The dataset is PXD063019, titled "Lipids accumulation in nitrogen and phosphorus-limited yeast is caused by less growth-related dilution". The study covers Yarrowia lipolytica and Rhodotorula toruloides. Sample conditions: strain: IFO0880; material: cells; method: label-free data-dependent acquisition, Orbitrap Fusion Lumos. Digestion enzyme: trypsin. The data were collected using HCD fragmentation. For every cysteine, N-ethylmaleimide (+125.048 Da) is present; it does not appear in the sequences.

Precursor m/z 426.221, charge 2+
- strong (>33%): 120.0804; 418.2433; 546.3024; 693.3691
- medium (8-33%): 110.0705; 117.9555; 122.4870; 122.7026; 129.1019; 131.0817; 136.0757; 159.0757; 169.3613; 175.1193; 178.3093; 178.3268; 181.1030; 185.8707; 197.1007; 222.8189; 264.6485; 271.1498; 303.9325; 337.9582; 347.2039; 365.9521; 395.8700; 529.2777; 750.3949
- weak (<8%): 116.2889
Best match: TGFQAATR
Est. probability: 0.99
Modified residues: none; Elemental formula: C36H58N12O12; Order not shown by the fragments: A6-T7
Assignments:
immonium F	120.0804
a2	131.0817
b2	159.0757
y1	175.1193
y5-H2O 2+	264.6485
y3	347.2039
y4	418.2433
y5-NH3	529.2777
y5	546.3024
y6	693.3691
y7	750.3949